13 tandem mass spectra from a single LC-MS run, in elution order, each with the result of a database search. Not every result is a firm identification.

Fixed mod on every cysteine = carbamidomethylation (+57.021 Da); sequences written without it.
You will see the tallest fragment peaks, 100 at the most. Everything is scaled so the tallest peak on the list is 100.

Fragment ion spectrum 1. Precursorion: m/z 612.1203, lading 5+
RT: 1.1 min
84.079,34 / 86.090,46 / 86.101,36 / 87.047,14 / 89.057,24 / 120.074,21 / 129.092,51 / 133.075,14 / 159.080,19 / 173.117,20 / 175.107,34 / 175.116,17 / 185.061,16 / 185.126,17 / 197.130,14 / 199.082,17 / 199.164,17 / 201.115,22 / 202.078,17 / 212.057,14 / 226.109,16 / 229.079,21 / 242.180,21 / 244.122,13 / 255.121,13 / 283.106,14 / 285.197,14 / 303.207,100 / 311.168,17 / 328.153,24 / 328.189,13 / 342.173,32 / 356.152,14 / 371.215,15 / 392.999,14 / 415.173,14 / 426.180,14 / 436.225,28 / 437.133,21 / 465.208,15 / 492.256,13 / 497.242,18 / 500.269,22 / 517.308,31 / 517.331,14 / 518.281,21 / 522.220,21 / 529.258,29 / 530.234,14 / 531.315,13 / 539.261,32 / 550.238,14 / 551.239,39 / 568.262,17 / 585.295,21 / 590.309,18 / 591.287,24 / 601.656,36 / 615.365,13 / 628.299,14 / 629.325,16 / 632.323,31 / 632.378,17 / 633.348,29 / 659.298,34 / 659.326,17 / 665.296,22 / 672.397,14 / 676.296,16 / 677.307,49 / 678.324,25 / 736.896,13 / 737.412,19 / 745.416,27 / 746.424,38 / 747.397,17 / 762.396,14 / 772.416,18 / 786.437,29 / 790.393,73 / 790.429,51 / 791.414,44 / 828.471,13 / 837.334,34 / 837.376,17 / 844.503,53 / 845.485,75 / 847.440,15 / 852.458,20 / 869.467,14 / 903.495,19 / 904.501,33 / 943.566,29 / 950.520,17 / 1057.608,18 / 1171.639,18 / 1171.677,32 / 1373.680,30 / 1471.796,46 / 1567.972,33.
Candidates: {"KAQFDSLIGNANNLVSNVNNVVLDVDKR": 0.90}
Precursor error: -13.1 ppm | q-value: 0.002
Annotation: y7 at 844.503 | y13 at 1471.796 | imm. K-NH3 at 84.079 | y4 at 517.308 | b13 at 1373.680 | y8 at 943.566 | y6 at 745.416 | b8 at 903.495 | y9 at 1057.608 | y10 at 1171.639 | y1 at 175.116 | b3-NH3 at 311.168 | b6-H2O at 659.326

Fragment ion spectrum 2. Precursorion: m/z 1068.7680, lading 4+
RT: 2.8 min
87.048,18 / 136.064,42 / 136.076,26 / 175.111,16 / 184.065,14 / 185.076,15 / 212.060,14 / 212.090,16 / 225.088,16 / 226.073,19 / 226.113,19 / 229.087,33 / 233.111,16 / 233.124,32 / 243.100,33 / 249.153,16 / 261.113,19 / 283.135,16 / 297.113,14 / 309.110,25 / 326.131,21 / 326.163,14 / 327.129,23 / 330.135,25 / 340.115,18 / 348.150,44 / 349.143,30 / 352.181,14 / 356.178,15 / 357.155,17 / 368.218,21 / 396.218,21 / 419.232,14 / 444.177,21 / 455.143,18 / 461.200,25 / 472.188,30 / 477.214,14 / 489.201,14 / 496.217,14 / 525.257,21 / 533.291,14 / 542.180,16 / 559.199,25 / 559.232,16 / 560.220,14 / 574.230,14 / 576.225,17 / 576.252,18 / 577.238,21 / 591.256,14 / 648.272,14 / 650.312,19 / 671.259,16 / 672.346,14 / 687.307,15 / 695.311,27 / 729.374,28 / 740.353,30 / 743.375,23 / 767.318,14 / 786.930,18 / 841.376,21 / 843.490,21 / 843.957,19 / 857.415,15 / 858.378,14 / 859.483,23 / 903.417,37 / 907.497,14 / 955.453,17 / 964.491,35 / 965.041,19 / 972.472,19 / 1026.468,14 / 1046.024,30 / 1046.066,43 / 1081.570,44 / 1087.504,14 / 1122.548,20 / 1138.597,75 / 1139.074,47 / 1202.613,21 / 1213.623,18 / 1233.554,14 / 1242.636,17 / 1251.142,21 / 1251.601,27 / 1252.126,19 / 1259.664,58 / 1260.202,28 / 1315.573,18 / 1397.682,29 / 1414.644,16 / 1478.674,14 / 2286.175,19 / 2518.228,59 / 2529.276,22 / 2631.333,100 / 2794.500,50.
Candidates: {"NNPYSPQGIETNYYLNQNAYNQIQTINQELGRNPFR": 0.90}
Precursor error: +0.2 ppm | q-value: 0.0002
Annotation: y22 at 2631.333 | y19^2+ at 1138.597 | y21 at 2518.228 | y18^2+ at 1081.570 | y16^2+ at 964.491 | b4-NH3 at 472.188 | y17^2+ at 1046.024 | y23^2+ at 1397.682 | y6-NH3 at 729.374 | imm. Y at 136.076 | y7 at 859.483 | y20^2+ at 1202.613 | y21-NH3^2+ at 1251.142 | y10-NH3 at 1213.623 | b5 at 576.252 | y13^2+ at 786.930 | b12 at 1315.573 | NQN internal at 357.155 | y4 at 533.291 | b8 at 858.378 | b4 at 489.201 | b13 at 1478.674 | y15^2+ at 907.497 | QNAY internal at 477.214 | y5-NH3 at 672.346

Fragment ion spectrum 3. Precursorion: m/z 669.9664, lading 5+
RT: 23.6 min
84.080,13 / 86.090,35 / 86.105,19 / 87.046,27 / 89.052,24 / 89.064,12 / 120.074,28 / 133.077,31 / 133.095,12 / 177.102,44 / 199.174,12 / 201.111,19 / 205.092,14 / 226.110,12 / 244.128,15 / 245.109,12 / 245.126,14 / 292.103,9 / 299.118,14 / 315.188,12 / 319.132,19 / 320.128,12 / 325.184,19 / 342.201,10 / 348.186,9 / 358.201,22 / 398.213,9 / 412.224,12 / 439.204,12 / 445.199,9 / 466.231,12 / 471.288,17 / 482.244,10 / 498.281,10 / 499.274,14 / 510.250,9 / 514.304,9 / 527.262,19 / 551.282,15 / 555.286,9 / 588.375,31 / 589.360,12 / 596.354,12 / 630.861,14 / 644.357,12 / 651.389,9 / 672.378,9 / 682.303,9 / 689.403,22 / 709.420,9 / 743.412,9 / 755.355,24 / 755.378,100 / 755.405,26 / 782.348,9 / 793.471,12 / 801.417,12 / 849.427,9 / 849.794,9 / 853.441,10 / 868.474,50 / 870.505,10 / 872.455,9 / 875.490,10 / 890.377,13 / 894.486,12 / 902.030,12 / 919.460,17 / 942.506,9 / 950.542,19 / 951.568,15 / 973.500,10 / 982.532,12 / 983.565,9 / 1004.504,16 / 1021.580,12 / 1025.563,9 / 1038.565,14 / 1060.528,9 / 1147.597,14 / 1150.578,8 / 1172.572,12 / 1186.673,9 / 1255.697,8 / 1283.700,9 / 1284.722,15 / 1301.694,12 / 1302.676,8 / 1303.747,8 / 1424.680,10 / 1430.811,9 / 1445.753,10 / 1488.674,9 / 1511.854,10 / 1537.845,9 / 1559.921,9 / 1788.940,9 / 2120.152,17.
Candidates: {"NRANALDLIGFNFPFIIKPNSAGSSLGVSVVK": 0.90}
Precursor error: -8.6 ppm | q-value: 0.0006
Annotation: b7 at 755.378 | b8 at 868.474 | y6 at 588.375 | b5 at 527.262 | y19^2+ at 950.542 | GVS internal at 244.128 | a5 at 499.274 | b10 at 1038.565 | imm. K-NH3 at 84.080 | b4-NH3 at 439.204 | y18^2+ at 902.030 | y14 at 1301.694 | LDL internal at 342.201 | b24^3+ at 853.441 | b5-NH3 at 510.250 | y14-H2O at 1283.700

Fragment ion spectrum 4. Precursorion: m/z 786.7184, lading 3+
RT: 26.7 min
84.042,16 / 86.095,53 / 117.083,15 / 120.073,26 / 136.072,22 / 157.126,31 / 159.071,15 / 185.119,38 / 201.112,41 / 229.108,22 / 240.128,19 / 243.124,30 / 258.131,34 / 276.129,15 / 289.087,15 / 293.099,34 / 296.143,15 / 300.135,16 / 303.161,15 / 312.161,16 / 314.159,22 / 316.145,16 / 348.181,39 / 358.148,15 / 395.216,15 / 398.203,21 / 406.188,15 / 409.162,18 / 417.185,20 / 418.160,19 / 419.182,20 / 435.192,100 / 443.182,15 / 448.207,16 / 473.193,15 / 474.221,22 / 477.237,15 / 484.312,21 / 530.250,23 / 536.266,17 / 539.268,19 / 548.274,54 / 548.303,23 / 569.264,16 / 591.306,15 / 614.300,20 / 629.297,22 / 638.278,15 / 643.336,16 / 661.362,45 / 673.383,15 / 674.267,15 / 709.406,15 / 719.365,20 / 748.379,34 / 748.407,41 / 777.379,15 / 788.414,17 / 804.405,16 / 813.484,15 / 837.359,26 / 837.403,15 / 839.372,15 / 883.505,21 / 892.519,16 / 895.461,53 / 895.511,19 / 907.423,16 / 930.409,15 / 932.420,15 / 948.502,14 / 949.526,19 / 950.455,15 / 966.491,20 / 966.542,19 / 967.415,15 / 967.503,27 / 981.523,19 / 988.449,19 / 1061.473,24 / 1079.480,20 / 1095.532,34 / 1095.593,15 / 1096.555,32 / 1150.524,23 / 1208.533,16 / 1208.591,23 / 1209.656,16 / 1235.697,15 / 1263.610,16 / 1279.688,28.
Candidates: {"AIYESASDLEALEAFSLLCQK": 0.60, "AIYESASDIEALEAFSLLCQK": 0.35}
The sequence fits with Ile and with Leu.
Annotation (first sequence): y9^2+ at 548.274 | imm. L/I at 86.095 | y7 at 895.461 | y5 at 661.362 | y6 at 748.407 | y9 at 1095.532 | y11 at 1279.688 | b8 at 837.359 | b10-H2O at 1061.473 | b11 at 1150.524 | y8 at 966.491 | b10 at 1079.480 | y9-H2O^2+ at 539.268 | b12 at 1263.610 | b9 at 950.455 | b4 at 477.237 | b9-H2O at 932.420 | y8-H2O at 948.502

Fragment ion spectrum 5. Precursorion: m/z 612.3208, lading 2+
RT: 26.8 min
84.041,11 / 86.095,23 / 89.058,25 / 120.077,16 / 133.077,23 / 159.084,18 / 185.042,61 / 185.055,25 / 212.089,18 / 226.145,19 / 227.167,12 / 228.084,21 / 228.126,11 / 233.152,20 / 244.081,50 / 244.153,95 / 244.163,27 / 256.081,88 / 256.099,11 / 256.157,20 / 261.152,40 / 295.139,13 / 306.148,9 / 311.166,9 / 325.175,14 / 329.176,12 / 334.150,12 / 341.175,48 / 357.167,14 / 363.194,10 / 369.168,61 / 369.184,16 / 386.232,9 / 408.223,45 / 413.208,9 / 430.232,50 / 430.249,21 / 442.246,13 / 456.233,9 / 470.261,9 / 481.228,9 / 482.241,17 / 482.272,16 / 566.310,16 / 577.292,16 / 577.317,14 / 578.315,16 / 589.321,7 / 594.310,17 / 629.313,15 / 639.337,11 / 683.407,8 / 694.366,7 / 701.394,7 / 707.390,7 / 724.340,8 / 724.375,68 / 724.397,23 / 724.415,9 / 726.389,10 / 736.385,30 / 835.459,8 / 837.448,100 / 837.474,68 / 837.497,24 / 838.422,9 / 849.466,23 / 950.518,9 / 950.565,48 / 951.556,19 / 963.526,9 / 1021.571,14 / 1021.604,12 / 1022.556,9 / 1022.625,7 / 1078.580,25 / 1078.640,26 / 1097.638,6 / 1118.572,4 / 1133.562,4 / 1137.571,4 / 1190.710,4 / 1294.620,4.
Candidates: unknown

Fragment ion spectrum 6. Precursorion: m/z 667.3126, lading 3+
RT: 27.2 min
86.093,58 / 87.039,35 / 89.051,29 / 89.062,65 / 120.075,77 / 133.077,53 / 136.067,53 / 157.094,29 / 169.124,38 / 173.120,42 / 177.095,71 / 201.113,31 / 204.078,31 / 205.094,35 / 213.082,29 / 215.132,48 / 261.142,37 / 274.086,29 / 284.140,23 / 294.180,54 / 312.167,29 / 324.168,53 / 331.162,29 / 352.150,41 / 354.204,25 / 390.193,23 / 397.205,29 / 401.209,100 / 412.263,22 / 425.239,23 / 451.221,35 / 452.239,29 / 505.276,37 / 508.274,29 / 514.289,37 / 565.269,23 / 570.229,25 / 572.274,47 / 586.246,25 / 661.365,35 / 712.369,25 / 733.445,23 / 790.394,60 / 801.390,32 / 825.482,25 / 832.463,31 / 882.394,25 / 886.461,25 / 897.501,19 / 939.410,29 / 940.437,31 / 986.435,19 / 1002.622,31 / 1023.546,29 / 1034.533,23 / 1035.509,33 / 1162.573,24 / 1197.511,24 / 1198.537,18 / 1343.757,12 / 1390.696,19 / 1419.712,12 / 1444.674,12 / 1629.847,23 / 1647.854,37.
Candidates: {"SSDGDLSHQDPSLFIEPR": 0.45, "other": 0.55}
Annotation: y3 at 401.209 | imm. L/I at 86.093 | y4 at 514.289 | y5 at 661.365 | y3^2+ at 201.113 | b11^2+ at 570.229

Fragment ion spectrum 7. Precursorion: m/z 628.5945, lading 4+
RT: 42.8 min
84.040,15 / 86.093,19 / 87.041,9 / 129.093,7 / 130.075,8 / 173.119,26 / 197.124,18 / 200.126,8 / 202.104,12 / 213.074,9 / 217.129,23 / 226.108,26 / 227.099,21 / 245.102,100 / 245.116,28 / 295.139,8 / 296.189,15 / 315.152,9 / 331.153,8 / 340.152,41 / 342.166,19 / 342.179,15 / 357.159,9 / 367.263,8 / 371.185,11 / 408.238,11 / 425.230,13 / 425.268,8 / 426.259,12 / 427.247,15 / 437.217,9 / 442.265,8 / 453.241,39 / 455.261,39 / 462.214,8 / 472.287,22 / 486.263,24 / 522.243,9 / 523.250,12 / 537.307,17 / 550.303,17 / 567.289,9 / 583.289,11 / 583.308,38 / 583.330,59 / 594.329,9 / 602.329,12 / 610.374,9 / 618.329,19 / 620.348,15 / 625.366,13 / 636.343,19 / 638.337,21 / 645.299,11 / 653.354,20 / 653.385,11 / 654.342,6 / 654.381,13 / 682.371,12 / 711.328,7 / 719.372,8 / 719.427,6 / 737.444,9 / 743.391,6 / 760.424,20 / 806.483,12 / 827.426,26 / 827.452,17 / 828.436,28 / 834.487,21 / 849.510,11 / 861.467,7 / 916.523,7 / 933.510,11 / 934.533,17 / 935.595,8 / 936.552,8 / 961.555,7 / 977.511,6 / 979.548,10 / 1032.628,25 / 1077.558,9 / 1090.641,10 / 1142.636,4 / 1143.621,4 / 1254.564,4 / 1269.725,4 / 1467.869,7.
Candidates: no reliable match

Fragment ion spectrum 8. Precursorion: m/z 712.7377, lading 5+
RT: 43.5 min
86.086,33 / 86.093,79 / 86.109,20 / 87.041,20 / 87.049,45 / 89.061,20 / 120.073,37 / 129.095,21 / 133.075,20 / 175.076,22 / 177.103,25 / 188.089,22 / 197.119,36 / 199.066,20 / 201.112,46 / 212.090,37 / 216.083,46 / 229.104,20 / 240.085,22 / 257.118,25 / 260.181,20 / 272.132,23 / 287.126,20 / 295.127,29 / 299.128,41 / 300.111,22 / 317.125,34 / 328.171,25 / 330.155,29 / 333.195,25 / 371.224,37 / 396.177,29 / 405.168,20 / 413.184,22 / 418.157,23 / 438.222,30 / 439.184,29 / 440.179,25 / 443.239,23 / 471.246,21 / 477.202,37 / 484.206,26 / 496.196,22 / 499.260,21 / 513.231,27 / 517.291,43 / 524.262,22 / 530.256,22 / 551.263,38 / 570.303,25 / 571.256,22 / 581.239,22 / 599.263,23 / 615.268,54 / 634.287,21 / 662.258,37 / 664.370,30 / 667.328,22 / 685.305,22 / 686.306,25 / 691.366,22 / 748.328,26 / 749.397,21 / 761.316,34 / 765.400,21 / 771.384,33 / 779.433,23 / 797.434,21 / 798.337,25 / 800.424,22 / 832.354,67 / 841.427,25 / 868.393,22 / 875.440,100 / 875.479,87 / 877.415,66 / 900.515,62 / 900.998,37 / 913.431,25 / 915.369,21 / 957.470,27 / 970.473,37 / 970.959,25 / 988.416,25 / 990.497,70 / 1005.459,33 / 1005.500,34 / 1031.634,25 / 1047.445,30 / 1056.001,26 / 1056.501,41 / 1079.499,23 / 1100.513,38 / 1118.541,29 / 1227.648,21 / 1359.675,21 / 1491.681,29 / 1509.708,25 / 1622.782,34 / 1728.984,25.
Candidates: unidentified

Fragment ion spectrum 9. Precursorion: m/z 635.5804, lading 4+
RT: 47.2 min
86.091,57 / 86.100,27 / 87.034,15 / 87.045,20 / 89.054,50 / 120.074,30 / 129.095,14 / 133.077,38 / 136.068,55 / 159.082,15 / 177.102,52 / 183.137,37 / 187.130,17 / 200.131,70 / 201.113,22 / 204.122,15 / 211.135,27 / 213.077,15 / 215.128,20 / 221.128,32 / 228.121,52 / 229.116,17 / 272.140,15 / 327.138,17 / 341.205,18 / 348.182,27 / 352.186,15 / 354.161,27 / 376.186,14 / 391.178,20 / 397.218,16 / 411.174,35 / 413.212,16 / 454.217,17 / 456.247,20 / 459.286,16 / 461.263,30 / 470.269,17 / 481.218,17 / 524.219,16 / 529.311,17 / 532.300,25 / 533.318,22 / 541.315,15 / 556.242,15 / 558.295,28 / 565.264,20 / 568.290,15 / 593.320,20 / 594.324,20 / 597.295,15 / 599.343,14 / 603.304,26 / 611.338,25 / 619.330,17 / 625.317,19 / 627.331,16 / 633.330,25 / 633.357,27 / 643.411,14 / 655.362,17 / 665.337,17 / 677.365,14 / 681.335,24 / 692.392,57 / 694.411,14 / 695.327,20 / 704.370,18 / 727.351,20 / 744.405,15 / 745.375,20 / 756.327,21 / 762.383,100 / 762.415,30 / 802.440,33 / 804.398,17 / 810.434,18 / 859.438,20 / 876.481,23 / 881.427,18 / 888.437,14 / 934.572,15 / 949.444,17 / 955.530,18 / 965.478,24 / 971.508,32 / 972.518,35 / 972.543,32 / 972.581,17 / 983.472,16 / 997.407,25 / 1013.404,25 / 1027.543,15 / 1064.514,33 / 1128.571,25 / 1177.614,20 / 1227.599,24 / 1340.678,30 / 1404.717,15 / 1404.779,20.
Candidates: {"NIIDFFNKPMLAYPIETALNSK": 0.90}
Precursor error: -10.5 ppm | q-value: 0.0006
Annotation: y7 at 762.383 | y9 at 972.543 | y4 at 461.263 | y6 at 633.357 | y3 at 348.182 | b5 at 603.304 | y5 at 532.300 | y7-NH3 at 745.375 | b4 at 456.247 | y10^2+ at 568.290 | b12 at 1404.717

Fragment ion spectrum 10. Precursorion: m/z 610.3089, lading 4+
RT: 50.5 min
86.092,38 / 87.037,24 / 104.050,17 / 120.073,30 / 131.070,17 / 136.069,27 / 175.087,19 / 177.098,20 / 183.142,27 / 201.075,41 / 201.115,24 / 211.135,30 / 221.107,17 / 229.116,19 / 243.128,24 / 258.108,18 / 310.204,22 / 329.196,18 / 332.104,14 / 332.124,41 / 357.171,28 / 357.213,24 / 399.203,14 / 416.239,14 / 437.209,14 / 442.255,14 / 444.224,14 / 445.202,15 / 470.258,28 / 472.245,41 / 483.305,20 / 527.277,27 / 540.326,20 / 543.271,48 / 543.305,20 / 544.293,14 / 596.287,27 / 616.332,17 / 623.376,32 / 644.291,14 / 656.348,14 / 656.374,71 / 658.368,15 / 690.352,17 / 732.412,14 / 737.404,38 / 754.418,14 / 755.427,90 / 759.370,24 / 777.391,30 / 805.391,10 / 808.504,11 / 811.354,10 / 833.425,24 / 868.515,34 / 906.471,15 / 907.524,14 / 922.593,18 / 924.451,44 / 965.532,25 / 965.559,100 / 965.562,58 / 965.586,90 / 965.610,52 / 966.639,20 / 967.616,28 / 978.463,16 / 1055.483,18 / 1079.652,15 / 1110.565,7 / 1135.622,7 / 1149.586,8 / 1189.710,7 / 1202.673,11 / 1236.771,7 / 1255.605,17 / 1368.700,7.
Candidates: no peptide assigned

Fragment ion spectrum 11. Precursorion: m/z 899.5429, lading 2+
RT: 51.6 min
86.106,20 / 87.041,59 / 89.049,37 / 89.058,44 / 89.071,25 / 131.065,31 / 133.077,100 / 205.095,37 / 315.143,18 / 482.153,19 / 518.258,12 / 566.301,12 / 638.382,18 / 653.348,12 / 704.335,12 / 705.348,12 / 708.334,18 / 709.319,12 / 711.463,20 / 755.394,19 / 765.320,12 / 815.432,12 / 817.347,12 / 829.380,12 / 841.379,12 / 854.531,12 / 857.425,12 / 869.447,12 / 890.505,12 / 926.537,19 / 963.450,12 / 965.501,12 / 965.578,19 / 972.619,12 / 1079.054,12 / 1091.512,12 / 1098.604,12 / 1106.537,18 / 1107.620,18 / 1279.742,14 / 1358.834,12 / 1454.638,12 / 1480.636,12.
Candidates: no reliable match

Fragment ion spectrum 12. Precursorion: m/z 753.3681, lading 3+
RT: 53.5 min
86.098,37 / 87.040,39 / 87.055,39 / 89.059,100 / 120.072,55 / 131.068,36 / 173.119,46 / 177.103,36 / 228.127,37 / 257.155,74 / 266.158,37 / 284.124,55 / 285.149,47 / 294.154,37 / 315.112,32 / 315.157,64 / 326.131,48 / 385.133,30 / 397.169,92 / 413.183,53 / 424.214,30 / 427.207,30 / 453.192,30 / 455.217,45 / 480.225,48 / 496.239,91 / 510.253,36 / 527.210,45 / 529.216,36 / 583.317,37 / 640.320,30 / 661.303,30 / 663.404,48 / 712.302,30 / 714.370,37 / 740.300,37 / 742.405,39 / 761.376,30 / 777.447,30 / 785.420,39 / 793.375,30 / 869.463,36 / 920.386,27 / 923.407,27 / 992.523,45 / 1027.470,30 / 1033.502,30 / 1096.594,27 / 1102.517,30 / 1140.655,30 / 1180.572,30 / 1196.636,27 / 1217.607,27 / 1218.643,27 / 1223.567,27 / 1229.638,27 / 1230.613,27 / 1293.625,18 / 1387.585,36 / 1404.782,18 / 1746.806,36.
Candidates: no peptide assigned

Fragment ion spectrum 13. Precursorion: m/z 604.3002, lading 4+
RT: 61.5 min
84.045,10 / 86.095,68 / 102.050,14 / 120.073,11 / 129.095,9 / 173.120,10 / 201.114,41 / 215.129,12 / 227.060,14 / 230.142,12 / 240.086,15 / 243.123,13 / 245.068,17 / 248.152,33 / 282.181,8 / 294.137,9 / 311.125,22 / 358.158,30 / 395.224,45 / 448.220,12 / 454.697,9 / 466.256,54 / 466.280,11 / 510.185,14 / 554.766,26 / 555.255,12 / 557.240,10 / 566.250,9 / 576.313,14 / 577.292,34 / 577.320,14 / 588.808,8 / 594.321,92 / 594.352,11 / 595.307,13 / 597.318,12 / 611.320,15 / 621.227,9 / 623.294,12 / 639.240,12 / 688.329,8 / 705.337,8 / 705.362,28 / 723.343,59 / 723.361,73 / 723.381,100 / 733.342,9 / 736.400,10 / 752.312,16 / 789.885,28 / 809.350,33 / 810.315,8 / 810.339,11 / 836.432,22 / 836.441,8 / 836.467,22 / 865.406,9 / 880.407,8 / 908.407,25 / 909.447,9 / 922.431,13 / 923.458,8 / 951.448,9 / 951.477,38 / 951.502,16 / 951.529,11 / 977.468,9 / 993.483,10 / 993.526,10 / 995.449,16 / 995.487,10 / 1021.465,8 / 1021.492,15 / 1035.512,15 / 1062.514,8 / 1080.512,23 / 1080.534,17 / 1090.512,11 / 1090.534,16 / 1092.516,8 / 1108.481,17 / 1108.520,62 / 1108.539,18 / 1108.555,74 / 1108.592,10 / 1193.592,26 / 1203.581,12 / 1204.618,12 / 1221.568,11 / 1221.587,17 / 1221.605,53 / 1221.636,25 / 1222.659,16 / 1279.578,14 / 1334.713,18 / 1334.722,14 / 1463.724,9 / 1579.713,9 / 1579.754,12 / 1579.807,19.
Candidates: {"LSVGIEHEQDLLEDLEQAFTK": 0.99}
Precursor error: -12.2 ppm | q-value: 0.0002
Annotation: y5 at 594.321 | y6 at 723.361 | imm. L/I at 86.095 | b10 at 1108.520 | y4 at 466.256 | b11 at 1221.605 | y3 at 395.224 | y8 at 951.477 | y5-NH3 at 577.292 | LED internal at 358.158 | y6-H2O at 705.362 | b14^2+ at 789.885 | y10 at 1193.592 | b10^2+ at 554.766 | y9 at 1080.512 | b12 at 1334.713 | b11^2+ at 611.320 | y5-H2O at 576.313 | y10^2+ at 597.318 | QAFT internal at 448.220 | b11-H2O at 1203.581 | b10-H2O at 1090.512 | b9 at 993.483 | imm. E-H2O at 84.045 | b7 at 736.400 | b13 at 1463.724 | b3-H2O at 282.181 | y9-H2O at 1062.514 | y7 at 836.441

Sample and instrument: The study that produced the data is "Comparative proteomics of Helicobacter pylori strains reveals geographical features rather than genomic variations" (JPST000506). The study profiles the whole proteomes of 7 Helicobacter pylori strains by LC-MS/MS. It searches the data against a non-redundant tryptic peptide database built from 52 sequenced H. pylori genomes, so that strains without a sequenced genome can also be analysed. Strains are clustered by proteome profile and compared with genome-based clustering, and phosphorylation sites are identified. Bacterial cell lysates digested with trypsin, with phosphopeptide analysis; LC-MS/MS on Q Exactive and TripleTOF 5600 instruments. Experimental condition: organism: Helicobacter pylori. Digestion: trypsin.